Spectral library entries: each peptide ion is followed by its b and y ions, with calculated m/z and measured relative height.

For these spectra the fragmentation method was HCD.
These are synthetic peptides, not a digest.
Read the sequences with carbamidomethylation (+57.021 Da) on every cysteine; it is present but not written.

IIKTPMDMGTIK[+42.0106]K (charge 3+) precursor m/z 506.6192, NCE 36
147.113 -> I=25 y1; 159.113 -> I=2 y2^2+; 227.175 -> I=12 b2; 317.218 -> I=100 y2
355.270 -> I=4 b3; 430.302 -> I=30 y3; 456.318 -> I=17 b4; 531.350 -> I=17 y4
531.770 -> I=15 y9^2+; 588.372 -> I=56 y5; 719.412 -> I=29 y6; 799.438 -> I=11 b7
834.439 -> I=34 y7; 965.479 -> I=12 y8; 1062.532 -> I=40 y9; 1163.580 -> I=11 y10

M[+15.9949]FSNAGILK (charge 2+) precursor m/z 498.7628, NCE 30
147.113 -> I=44 y1; 260.197 -> I=34 y2; 295.111 -> I=23 b2; 373.281 -> I=4 y3
382.143 -> I=5 b3; 430.302 -> I=17 y4; 501.340 -> I=14 y5; 567.223 -> I=3 b5
615.382 -> I=24 y6; 624.245 -> I=3 b6; 702.414 -> I=100 y7; 737.329 -> I=3 b7
849.483 -> I=27 y8

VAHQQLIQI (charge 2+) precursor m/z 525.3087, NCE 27
132.102 -> I=23 y1; 260.160 -> I=31 y2; 282.648 -> I=3 b5^2+; 308.172 -> I=5 b3
339.190 -> I=22 b6^2+; 373.245 -> I=4 y3; 395.732 -> I=10 b7^2+; 436.230 -> I=6 b4
459.761 -> I=24 b8^2+; 564.289 -> I=23 b5; 677.373 -> I=100 b6; 790.457 -> I=77 b7
918.516 -> I=34 b8

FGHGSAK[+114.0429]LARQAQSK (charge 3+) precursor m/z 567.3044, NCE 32
147.113 -> I=8 y1; 205.097 -> I=3 b2; 234.145 -> I=17 y2; 342.156 -> I=22 b3
362.203 -> I=1 y3; 399.178 -> I=4 b4; 400.196 -> I=3 b7^2+; 433.241 -> I=1 y4
486.210 -> I=1 b5; 557.247 -> I=3 b6; 561.299 -> I=29 y5; 570.307 -> I=3 b10^2+
572.333 -> I=4 y9^2+; 607.852 -> I=4 y10^2+; 634.336 -> I=3 b11^2+; 651.368 -> I=17 y11^2+
669.855 -> I=8 b12^2+; 679.879 -> I=100 y12^2+; 717.400 -> I=3 y6; 733.884 -> I=10 b13^2+
748.408 -> I=12 y13^2+; 776.919 -> I=10 y14^2+; 777.400 -> I=12 b14^2+; 788.437 -> I=4 y7
799.385 -> I=1 b7; 901.521 -> I=4 y8

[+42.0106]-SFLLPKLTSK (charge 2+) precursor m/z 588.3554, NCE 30
234.145 -> I=5 y2; 277.118 -> I=22 b2; 335.193 -> I=4 y3; 337.216 -> I=3 y6^2+
390.202 -> I=79 b3; 393.758 -> I=6 y7^2+; 448.277 -> I=4 y4; 450.300 -> I=10 y8^2+
503.286 -> I=11 b4; 523.834 -> I=15 y9^2+; 576.372 -> I=3 y5; 673.424 -> I=100 y6
786.508 -> I=32 y7; 841.518 -> I=1 b7; 899.592 -> I=9 y8; 942.566 -> I=1 b8